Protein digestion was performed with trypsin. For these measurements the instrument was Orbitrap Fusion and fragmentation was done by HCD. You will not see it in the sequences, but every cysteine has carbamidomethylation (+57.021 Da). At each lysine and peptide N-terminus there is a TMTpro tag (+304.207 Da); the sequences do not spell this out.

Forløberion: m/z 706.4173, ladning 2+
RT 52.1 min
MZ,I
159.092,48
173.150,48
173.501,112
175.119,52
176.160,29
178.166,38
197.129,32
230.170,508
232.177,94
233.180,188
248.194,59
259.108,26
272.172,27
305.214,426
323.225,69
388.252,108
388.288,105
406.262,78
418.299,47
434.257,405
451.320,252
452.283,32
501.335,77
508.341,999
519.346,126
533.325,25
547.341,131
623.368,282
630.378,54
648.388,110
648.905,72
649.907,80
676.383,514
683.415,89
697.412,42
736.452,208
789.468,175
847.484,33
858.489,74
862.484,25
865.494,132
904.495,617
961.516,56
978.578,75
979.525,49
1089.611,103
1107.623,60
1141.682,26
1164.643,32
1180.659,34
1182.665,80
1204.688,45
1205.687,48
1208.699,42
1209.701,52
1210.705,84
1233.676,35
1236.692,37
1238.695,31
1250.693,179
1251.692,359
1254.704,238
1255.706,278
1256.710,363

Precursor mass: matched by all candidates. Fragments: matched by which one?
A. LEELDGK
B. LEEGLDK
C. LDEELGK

A, namely LEELDGK.

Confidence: firm, 98%
Annotated peaks: 305.214 is cleaved tag, 418.299 is b1, 451.320 is y1, 508.341 is y2, 519.346 is a2, 547.341 is b2, 623.368 is y3, 648.388 is a3, 676.383 is b3, 697.412 is p-18(2+), 736.452 is y4, 789.468 is b4, 847.484 is y5-18, 865.494 is y5, 904.495 is b5, 961.516 is b6